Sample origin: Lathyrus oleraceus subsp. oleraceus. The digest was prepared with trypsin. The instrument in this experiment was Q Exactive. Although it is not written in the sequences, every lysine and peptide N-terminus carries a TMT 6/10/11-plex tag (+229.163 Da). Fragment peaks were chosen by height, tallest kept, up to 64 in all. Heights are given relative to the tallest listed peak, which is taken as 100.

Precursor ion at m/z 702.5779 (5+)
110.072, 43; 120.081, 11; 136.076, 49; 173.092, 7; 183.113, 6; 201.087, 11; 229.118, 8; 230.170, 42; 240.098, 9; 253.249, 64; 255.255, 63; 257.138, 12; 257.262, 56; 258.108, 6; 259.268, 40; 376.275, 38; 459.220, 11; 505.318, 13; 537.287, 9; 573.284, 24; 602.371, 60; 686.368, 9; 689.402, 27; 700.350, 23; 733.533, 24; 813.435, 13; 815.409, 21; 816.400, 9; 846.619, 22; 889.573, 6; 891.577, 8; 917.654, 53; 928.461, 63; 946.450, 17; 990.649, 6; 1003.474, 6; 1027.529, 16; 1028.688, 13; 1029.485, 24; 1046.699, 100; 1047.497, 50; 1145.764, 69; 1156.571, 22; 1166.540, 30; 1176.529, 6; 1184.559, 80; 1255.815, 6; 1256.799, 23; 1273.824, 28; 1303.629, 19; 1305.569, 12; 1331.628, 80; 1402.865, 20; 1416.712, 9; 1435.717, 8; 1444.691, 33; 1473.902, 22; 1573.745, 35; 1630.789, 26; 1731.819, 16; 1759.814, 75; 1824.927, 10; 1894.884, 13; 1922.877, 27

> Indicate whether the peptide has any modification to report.
No, none to report.

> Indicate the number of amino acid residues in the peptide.
Residues: 24.

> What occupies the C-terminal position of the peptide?
It is lysine (K).

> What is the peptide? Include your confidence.
1. NNDLEMTHFIEGEYLAEQVEAIKK (99%)

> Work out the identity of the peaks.
- 110.072: immonium H
- 120.081: immonium F
- 136.076: immonium Y
- 173.092: internal AE-CO
- 201.087: internal AE
- 229.118: internal DL
- 230.170: cleaved tag
- 240.098: internal EQ-H2O
- 258.108: internal EQ
- 376.275: y1
- 573.284: b3
- 686.368: b4
- 733.533: y2
- 815.409: b5
- 846.619: y3
- 917.654: y4
- 946.450: b6
- 1028.688: y5-H2O
- 1029.485: b7-H2O
- 1046.699: y5
- 1047.497: b7
- 1145.764: y6
- 1166.540: b8-H2O
- 1184.559: b8
- 1255.815: y7-H2O
- 1256.799: y7-NH3
- 1273.824: y7
- 1303.629: a9
- 1331.628: b9
- 1402.865: y8
- 1473.902: y9
- 1573.745: b11
- 1731.819: a13
- 1759.814: b13
- 1894.884: a14
- 1922.877: b14

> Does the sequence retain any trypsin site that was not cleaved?
Count: 1. Location: after K23.

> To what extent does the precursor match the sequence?
Referenced to the computed m/z of 702.5778, the error is +0.1 ppm.

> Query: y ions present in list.
y1, y2, y3, y4, y5, y6, y7, y8 and y9.

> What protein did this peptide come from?
Ferritin-1, chloroplastic (P19975, Pisum sativum), residues 199 to 222 (not unique: other genes encoding it, 1).